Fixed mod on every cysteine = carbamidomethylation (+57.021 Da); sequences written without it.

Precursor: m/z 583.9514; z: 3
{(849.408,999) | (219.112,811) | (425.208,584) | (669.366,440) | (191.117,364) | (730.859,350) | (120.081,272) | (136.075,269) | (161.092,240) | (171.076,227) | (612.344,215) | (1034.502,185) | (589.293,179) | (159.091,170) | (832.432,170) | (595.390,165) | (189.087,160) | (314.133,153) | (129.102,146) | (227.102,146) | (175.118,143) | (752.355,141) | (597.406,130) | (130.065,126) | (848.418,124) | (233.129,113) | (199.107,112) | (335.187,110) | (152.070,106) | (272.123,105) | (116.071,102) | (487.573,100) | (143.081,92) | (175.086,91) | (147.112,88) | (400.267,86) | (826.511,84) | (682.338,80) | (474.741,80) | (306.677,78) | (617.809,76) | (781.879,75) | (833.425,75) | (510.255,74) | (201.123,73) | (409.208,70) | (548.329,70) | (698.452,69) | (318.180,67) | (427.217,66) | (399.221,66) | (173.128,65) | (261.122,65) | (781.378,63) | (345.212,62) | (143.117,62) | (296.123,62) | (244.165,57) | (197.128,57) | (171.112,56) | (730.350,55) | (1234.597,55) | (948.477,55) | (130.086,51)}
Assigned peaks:
147.112,y_1 +K
244.165,y_2 +P
400.267,y_3 +R
612.344,y_5 +PD
306.677,y_5++
669.366,y_6 +G
335.187,y_6++
832.432,y_7 +Y
1034.502,y_8 +W[+15.9949]
617.809,y_10++ +SI
682.338,y_11++ +E
730.859,y_12++ +P
487.573,y_12+++
781.378,y_13++ +T
189.087,b_2 +TS
129.102,y_1-H2O
130.086,y_1-NH3
171.076,b_2-H2O
272.123,b_3-H2O
161.092,a_2
296.123,internal PES-H2O
314.133,internal PES
427.217,internal PESI
136.075,immonium Y
159.091,immonium W
781.879,y_13++ isotope
Ranking:
1. TSTPESIW[+15.9949]YGPDRPK: 75%

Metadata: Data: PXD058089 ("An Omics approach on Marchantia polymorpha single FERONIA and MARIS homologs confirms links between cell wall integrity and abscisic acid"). Species: Marchantia polymorpha. Experimental condition: run type: fraction series; material: thallus with rhizoids; pooled conditions: Tak-1, Tak-2, Mpfer-1, Mpmri-1; extract: strong cation exchange fractionation; fraction: SCX fraction 7. The sample was digested using trypsin. For these measurements the instrument was Q Exactive Plus and fragmentation was done by HCD.